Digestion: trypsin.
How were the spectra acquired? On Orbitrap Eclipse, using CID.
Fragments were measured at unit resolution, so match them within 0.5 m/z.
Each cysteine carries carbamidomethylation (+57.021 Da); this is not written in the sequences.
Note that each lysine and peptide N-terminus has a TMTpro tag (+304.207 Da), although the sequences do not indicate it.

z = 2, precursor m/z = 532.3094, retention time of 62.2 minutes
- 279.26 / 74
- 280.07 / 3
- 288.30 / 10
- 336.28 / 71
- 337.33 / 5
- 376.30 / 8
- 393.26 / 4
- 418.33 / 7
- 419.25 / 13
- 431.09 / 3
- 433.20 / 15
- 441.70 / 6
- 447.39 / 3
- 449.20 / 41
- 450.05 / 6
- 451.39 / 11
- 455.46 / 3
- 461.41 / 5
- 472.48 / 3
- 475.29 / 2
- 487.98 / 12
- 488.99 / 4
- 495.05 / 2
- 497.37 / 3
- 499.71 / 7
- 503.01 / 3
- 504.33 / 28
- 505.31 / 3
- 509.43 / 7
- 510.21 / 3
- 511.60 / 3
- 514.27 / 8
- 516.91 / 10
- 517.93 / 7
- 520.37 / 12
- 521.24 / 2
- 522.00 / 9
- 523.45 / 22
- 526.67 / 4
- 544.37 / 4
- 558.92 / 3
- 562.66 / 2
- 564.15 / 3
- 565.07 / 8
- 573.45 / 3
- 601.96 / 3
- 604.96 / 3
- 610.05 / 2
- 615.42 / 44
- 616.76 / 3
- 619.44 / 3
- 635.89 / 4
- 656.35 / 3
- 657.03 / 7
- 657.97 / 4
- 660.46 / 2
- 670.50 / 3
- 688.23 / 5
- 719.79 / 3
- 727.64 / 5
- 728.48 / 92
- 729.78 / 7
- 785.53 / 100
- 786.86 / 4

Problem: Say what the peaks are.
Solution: 279.26 (y2 +PY); 336.28 (y3 +G); 449.20 (y4 +I); 520.37 (y5 +A); 376.30 (b1 +A); 544.37 (b3 +PA); 615.42 (b4 +A); 728.48 (b5 +I); 785.53 (b6 +G); 523.45 (precursor-18(2+)); 450.05 (y4 13C); 521.24 (y5 13C)

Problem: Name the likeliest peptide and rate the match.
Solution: APAAIGPY (high)